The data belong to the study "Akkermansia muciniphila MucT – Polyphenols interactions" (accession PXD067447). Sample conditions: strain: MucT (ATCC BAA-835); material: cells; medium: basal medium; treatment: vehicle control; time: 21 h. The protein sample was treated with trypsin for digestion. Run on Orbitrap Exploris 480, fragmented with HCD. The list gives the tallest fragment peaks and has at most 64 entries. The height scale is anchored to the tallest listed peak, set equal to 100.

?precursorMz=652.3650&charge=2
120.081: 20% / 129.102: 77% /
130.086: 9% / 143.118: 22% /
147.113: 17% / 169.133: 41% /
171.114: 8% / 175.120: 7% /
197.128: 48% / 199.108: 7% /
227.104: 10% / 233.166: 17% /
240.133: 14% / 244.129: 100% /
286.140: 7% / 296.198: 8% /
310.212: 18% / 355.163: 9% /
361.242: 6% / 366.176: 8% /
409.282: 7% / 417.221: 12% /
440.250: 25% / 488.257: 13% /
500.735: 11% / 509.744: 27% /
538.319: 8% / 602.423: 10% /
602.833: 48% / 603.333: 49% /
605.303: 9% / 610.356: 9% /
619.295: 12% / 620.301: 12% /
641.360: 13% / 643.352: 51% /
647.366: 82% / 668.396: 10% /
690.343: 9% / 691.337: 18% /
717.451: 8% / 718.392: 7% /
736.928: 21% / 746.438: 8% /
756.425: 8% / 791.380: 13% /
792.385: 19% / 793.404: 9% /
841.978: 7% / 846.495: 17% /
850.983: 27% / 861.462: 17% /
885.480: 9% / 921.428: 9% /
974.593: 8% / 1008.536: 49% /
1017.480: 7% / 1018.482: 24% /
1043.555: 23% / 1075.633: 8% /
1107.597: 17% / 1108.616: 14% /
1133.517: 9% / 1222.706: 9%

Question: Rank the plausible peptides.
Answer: VPVFDTVAEAKK - 0.98

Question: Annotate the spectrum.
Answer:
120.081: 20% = immonium F / 129.102: 77% = y1-H2O /
130.086: 9% = y1-NH3 / 143.118: 22% = unassigned /
147.113: 17% = y1 / 169.133: 41% = a2 /
171.114: 8% = unassigned / 175.120: 7% = unassigned /
197.128: 48% = b2 / 199.108: 7% = unassigned /
227.104: 10% = unassigned / 233.166: 17% = unassigned /
240.133: 14% = unassigned / 244.129: 100% = unassigned /
286.140: 7% = unassigned / 296.198: 8% = b3 /
310.212: 18% = unassigned / 355.163: 9% = unassigned /
361.242: 6% = unassigned / 366.176: 8% = unassigned /
409.282: 7% = unassigned / 417.221: 12% = unassigned /
440.250: 25% = unassigned / 488.257: 13% = unassigned /
500.735: 11% = unassigned / 509.744: 27% = unassigned /
538.319: 8% = unassigned / 602.423: 10% = unassigned /
602.833: 48% = y11++ / 603.333: 49% = y11++ isotope /
605.303: 9% = unassigned / 610.356: 9% = unassigned /
619.295: 12% = unassigned / 620.301: 12% = unassigned /
641.360: 13% = unassigned / 643.352: 51% = p-H2O++ /
647.366: 82% = unassigned / 668.396: 10% = unassigned /
690.343: 9% = unassigned / 691.337: 18% = unassigned /
717.451: 8% = unassigned / 718.392: 7% = unassigned /
736.928: 21% = unassigned / 746.438: 8% = y7 /
756.425: 8% = unassigned / 791.380: 13% = unassigned /
792.385: 19% = unassigned / 793.404: 9% = unassigned /
841.978: 7% = unassigned / 846.495: 17% = unassigned /
850.983: 27% = unassigned / 861.462: 17% = y8 /
885.480: 9% = unassigned / 921.428: 9% = unassigned /
974.593: 8% = unassigned / 1008.536: 49% = y9 /
1017.480: 7% = unassigned / 1018.482: 24% = unassigned /
1043.555: 23% = unassigned / 1075.633: 8% = unassigned /
1107.597: 17% = y10 / 1108.616: 14% = unassigned /
1133.517: 9% = unassigned / 1222.706: 9% = unassigned
Probably mixed in: GIDPETAMAGANR, 2+, precursor 651.81. Ions: b2 171.114, y1 175.120, b3 286.140, y4 417.221, y5 488.257, y6 619.295, y8 791.380, y10 1017.480